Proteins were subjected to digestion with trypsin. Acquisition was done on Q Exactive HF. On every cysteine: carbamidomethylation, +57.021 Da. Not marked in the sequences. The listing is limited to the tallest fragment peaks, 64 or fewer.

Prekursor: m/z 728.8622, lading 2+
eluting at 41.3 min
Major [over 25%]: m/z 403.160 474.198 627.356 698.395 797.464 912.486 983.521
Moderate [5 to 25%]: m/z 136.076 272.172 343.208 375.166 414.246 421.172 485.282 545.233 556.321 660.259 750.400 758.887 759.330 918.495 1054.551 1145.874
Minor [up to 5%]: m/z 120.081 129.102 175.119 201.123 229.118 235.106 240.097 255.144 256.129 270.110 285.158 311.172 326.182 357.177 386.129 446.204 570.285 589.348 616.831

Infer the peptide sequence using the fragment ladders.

Precursor m/z 728.8622, charge 2+, neutral mass 1455.710 Da.

y series from the C-terminal end, starting value H2O + H+ (19.018):
y1 175.119: +156.101 = R
y2 272.172: +97.053 = P
y3 343.208: +71.036 = A
y4 414.246: +71.038 = A
y5 485.282: +71.036 = A
y6 556.321: +71.039 = A
y7 627.356: +71.035 = A
y8 698.395: +71.039 = A
y9 797.464: +99.069 = V
y10 912.486: +115.022 = D
y11 983.521: +71.035 = A
y12 1054.551: +71.030 = A
Between the last y ion and the whole peptide (MH+): 402.17 = an unread stretch

Beginning at a proton (1.007), read the b ions from the N-terminus:
b? 240.097: +239.090 = an unread stretch
b? 403.160: +163.063 = Y
b? 474.198: +71.038 = A
b? 545.233: +71.035 = A
b? 660.259: +115.026 = D
b? 759.330: +99.071 = V

What the steps support is <gap 239.090>YAADVAAAAAAPR; they leave the rest open.

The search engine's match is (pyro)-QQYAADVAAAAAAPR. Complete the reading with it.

Gap 239.090 -> (pyro)-QQ (239.091)
The whole peptide comes to 1455.711 Da, against 1455.710 measured.

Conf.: 0.99
Ion assignments: 136.08 (Y immonium), 175.12 (y1+), 235.11 (int YA), 240.10 (b2+), 255.14 (y2-NH3+), 272.17 (y2+), 285.16 (int AAAA), 311.17 (int AAAP), 326.18 (y3-NH3+), 343.21 (y3+), 357.18 (int AADV), 375.17 (a3+), 386.13 (b3-NH3+), 403.16 (b3+), 414.25 (y4+), 421.17 (int YAAD), 446.20 (a4+), 474.20 (b4+), 485.28 (y5+), 545.23 (b5+), 556.32 (y6+), 627.36 (y7+), 660.26 (b6+), 698.40 (y8+), 759.33 (b7+), 797.46 (y9+), 912.49 (y10+), 983.52 (y11+), 1054.55 (y12+)